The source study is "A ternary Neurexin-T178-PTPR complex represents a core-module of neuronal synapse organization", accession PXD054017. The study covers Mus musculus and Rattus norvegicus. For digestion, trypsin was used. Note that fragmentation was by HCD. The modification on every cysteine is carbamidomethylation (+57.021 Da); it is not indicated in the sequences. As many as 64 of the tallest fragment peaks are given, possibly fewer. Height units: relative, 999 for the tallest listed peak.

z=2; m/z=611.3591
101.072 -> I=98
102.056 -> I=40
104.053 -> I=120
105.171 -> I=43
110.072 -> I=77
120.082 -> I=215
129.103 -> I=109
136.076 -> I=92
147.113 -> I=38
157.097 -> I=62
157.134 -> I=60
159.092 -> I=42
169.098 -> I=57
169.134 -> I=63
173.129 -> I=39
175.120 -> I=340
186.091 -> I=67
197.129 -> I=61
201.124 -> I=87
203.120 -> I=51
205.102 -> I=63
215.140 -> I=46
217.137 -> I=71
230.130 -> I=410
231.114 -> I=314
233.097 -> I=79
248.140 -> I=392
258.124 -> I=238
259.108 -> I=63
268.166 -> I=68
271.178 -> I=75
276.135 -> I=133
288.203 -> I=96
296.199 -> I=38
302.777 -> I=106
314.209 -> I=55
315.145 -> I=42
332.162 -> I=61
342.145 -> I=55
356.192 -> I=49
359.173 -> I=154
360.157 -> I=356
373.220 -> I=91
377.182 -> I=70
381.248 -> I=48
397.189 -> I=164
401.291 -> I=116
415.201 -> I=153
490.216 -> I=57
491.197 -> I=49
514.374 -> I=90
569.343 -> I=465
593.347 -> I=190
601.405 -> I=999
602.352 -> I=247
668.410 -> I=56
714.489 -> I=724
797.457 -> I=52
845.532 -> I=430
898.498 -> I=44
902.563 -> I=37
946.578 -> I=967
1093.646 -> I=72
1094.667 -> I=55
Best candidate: QFTMISLIIR [very high, 99%]
PTMs: none
Chemical formula: C56H96N14O14S
Precursor error: +7.0 ppm
Backbone bonds with an ion: 9 of 9
Species: Rattus norvegicus
Order not shown by the fragments: none
Explained peaks:
- 101.072: a1
- 104.053: Imm-M
- 120.082: Imm-F
- 173.129: int(IS-CO)
- 175.120: y1
- 201.124: int(IS)
- 205.102: int(TM-CO)
- 233.097: int(TM)
- 248.140: a2
- 258.124: b2-H2O
- 259.108: b2-NH3
- 271.178: y2-NH3
- 276.135: b2
- 288.203: y2
- 296.199: int(ISL-H2O)
- 314.209: int(ISL)
- 332.162: int(MIS)
- 359.173: b3-H2O
- 360.157: b3-NH3
- 377.182: b3
- 401.291: y3
- 490.216: b4-H2O
- 491.197: b4-NH3
- 514.374: y4
- 601.405: y5
- 602.352: precursor-H2O++
- 714.489: y6
- 845.532: y7
- 946.578: y8
- 1093.646: y9